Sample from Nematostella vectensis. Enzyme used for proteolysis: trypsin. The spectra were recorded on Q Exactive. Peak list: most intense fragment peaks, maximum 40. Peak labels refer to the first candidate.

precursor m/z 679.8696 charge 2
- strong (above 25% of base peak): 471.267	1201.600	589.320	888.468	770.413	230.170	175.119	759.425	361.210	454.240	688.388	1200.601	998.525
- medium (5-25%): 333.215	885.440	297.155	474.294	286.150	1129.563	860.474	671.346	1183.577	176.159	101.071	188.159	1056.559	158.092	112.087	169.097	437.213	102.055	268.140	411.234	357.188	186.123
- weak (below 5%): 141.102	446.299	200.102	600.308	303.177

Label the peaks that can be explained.
- 175.119: y1 +R
- 303.177: y2 +Q
- 471.267: y4 +PA
- 600.308: y5 +E
- 671.346: y6 +A
- 770.413: y7 +V
- 885.440: y8 +D
- 998.525: y9 +I
- 361.210: b1 +(+229.16)-M
- 474.294: b2 +I
- 589.320: b3 +D
- 688.388: b4 +V
- 759.425: b5 +A
- 888.468: b6 +E
- 1056.559: b8 +PA
- 158.092: y1-NH3
- 286.150: y2-NH3
- 357.188: y3-NH3
- 454.240: y4-NH3
- 333.215: a1
- 446.299: a2
- 860.474: a6
- 141.102: internal PA-CO
- 169.097: internal PA
- 200.102: internal AQ
- 297.155: internal PAQ
- 101.071: immonium Q
- 102.055: immonium E
- 112.087: immonium R-NH3
- 230.170: whole tag

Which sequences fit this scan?
(+229.16)-MIDVAEPAQR
Match probability: 0.99

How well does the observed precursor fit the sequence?
The m/z calculates to 679.8686, so the error is +1.4 ppm.

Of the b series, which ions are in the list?
b1, b2, b3, b4, b5, b6 and b8.

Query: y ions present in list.
y1, y2, y4, y5, y6, y7, y8 and y9.

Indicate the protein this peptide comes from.
PUM-HD domain-containing protein (NEMVEDRAFT_v1g99756, A7S0B8), residues 301 to 310.